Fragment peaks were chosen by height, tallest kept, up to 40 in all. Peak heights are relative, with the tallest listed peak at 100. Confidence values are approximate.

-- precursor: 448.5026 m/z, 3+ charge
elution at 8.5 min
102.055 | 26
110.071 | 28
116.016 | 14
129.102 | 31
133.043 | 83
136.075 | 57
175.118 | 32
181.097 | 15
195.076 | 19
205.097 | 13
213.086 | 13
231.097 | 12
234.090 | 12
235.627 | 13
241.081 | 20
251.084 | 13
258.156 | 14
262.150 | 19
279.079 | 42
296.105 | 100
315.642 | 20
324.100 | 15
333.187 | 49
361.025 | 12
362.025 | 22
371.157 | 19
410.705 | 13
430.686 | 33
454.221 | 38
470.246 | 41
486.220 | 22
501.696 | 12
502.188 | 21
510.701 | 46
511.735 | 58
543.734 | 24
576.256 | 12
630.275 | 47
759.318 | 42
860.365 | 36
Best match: C(cam)YC(cam)TEC(cam)HASR
Conf.: confident, 99%
Theoretical neutral mass: 1342.4853 Da
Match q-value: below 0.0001
Observed mass: 1342.486 Da
Annotated peaks: imm. E at 102.055, imm. H at 110.071, a1 at 133.043, imm. Y at 136.075, y1 at 175.118, int TE-H2O at 213.086, int TE at 231.097, y4(2+) at 235.627, y2 at 262.150, a2 at 296.105, y5(2+) at 315.642, b2 at 324.100, y3 at 333.187, y6-H2O(2+) at 371.157, y7(2+) at 430.686, y4 at 470.246, y8-H2O(2+) at 501.696, y8-NH3(2+) at 502.188, y8(2+) at 510.701, y5 at 630.275, y6 at 759.318, y7 at 860.365

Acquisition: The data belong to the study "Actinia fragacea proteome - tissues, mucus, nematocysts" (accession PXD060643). The biological material was derived from Actinia fragacea. Digest: trypsin. Measurements were performed with Q Exactive HF as the instrument.